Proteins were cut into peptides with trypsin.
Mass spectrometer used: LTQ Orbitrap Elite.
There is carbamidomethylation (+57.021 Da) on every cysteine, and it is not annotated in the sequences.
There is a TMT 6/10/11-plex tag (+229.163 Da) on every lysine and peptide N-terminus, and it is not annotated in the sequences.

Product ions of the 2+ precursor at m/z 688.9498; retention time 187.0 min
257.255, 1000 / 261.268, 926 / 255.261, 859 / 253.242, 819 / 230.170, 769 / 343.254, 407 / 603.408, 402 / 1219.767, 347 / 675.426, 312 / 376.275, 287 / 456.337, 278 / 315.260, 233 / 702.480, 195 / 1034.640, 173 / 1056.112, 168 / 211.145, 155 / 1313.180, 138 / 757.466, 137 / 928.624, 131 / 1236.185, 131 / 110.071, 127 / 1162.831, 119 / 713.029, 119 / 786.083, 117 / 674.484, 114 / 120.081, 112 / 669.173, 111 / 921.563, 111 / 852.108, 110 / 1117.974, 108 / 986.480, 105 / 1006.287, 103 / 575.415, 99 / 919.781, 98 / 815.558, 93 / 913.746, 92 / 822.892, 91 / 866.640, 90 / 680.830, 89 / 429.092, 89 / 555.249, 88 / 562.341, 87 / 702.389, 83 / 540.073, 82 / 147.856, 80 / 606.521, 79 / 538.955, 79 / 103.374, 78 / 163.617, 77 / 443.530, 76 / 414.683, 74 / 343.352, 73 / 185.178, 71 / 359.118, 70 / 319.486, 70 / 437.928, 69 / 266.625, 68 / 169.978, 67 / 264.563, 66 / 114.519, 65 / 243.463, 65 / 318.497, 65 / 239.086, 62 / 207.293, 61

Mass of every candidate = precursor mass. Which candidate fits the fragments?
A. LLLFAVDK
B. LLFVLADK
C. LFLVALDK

B: LLFVLADK. Matched b and y ion counts: 5 for A, 10 for B and 6 for C.

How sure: very strong, 99%
Labelled peaks: {"120.08": "imm F", "230.17": "cleaved tag", "315.26": "a_1", "343.25": "b_1", "376.28": "y_1", "456.34": "b_2", "562.34": "y_3", "575.42": "a_3", "603.41": "b_3", "674.48": "a_4", "675.43": "y_4", "702.48": "b_4", "757.47": "y_5-17", "815.56": "b_5", "921.56": "y_6", "1034.64": "y_7"}